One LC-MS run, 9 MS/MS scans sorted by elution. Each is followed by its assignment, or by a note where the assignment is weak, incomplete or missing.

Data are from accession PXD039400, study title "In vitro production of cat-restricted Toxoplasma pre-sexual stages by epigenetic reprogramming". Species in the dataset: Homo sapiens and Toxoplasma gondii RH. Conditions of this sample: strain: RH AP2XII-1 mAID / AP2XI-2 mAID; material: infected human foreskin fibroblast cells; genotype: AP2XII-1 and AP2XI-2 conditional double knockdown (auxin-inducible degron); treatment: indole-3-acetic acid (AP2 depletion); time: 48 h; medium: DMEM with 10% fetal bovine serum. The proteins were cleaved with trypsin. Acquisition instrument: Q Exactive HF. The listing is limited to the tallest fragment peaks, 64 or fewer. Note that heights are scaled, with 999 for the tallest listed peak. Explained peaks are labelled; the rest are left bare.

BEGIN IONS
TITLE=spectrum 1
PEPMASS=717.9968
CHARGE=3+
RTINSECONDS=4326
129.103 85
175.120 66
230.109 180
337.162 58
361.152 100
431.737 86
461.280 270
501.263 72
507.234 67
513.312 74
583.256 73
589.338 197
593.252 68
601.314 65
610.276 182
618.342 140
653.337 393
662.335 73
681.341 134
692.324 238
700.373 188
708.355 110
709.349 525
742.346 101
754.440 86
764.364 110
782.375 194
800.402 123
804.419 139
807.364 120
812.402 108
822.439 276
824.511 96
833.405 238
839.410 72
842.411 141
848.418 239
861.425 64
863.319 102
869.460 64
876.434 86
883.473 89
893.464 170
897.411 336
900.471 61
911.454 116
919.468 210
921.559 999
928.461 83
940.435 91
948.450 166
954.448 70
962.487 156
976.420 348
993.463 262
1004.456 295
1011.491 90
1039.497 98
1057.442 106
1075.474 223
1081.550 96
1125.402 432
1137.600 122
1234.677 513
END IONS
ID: no peptide assigned
Seems to contain ions of: QAHLC(cam)VLASNC(cam)DEPM(ox)YVK (3+), giving b3 337.162, b5 610.276, y5 653.337, b6 709.349, y6 782.375, b8 893.464

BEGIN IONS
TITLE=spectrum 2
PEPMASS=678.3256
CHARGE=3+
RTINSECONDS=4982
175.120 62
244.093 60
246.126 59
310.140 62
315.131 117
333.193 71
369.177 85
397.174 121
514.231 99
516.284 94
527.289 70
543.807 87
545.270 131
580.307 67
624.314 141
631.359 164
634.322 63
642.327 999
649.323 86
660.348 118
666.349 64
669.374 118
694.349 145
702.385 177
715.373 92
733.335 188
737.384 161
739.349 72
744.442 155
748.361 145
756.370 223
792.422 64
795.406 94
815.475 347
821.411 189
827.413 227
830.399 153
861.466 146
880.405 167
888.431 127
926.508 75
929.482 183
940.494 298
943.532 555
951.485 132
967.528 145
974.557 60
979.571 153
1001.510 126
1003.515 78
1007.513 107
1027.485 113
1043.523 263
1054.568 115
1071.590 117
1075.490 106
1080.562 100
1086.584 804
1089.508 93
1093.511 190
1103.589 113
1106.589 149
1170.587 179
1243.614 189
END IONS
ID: no peptide assigned
Seems to contain ions of: QDAVLANPPDWK (2+), giving b2 244.093, b3 315.131, y2 333.193, y4 545.270, y5 642.327, y6 756.370, y8 940.494

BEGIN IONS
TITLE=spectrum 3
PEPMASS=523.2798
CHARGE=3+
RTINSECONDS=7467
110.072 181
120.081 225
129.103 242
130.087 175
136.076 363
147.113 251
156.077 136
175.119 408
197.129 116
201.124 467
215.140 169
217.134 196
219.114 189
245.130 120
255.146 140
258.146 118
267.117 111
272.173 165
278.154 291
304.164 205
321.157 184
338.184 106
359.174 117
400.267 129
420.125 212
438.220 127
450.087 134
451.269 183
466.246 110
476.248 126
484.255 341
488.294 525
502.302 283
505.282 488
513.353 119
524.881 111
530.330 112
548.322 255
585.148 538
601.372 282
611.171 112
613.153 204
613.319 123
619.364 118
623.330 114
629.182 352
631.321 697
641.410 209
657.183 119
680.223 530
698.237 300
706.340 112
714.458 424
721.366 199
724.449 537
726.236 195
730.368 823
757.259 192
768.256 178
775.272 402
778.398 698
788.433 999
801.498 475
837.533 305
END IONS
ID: no confident match

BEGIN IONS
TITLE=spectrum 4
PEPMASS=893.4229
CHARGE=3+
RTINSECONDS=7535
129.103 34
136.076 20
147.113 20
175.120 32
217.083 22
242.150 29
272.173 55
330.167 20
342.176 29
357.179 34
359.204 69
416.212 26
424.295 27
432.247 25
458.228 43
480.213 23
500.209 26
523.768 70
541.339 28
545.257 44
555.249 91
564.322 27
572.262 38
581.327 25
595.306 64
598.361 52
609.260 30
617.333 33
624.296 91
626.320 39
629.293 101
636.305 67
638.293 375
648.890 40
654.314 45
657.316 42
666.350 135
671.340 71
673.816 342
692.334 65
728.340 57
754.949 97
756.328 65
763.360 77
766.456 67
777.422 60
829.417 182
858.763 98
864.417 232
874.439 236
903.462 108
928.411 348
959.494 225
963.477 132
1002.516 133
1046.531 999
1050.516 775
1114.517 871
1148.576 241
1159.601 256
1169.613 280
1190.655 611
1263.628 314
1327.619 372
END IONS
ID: no reliable match
Seems to contain ions of: TDLQNVSVTAFEM(ox)ADK (2+), giving y1 147.113, b2 217.083, b3 330.167, b4 458.228, y4 480.213, b6 671.340, y6 756.328, y8 928.411, y12 1327.619

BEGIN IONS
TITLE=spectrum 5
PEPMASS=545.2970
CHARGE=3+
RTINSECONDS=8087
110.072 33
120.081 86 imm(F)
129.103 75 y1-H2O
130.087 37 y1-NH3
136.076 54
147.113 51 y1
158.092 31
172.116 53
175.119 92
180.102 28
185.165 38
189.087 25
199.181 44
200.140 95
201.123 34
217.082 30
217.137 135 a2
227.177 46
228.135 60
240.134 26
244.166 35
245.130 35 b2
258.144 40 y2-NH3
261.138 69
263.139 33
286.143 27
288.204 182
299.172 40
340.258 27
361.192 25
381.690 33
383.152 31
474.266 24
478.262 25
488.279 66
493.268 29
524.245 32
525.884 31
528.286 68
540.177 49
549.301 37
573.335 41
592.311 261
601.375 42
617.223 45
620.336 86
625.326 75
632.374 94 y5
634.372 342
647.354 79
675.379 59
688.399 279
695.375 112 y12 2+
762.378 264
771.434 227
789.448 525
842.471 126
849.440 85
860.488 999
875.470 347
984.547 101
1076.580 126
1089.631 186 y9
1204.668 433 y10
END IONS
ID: MINADSTLRPLFQK - 0.80

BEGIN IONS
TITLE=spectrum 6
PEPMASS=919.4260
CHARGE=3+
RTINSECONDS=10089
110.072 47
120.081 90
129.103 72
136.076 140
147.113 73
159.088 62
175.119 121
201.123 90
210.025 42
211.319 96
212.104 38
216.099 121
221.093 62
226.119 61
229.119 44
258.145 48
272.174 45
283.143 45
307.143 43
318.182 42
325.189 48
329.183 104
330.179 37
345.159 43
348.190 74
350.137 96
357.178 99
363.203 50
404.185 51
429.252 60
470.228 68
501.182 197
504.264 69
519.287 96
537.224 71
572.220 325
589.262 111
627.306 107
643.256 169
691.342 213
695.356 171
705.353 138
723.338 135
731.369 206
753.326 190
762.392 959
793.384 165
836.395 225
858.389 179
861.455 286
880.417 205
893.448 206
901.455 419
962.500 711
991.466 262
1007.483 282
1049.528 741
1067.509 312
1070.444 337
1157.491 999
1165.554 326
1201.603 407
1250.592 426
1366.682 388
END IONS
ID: unidentified

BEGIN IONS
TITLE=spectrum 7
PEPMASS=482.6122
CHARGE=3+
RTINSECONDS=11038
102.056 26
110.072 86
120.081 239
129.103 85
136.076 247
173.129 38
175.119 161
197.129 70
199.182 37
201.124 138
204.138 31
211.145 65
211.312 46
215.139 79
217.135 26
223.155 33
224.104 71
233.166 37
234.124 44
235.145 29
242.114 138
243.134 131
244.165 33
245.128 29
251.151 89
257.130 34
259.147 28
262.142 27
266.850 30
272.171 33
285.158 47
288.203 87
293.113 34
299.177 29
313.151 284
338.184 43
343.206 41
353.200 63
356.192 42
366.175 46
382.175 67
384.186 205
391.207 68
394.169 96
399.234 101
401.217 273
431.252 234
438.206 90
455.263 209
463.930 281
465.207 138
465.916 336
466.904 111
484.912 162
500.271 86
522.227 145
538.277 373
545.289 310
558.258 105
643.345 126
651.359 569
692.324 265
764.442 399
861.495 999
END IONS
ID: unknown
Seems to contain ions of: EVLELPLLHPER (3+), giving y1 175.119, y3 401.217, y4 538.277, y5 651.359, y6 764.442, y7 861.495

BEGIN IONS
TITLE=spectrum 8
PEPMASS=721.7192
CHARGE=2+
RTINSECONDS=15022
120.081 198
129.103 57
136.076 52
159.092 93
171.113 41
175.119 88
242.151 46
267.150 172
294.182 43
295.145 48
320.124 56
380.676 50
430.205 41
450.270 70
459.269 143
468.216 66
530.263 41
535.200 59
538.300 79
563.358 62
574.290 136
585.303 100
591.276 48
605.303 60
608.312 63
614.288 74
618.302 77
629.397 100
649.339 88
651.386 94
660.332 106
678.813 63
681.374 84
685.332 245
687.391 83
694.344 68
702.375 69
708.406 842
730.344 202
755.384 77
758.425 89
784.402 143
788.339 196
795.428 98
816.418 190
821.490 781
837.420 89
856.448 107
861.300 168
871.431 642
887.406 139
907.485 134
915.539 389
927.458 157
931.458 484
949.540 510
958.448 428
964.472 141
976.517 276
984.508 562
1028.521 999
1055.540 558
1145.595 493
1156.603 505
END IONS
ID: not identified

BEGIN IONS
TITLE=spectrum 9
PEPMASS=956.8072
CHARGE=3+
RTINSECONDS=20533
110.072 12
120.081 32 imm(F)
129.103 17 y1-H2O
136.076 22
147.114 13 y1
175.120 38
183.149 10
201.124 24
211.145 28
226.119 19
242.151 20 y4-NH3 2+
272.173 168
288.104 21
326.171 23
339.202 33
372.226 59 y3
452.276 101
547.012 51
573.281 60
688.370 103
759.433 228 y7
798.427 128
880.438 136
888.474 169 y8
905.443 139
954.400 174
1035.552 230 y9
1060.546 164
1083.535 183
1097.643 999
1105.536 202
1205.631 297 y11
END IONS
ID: DSSGDDEGLREFILEAVFEATSKPQK - 0.60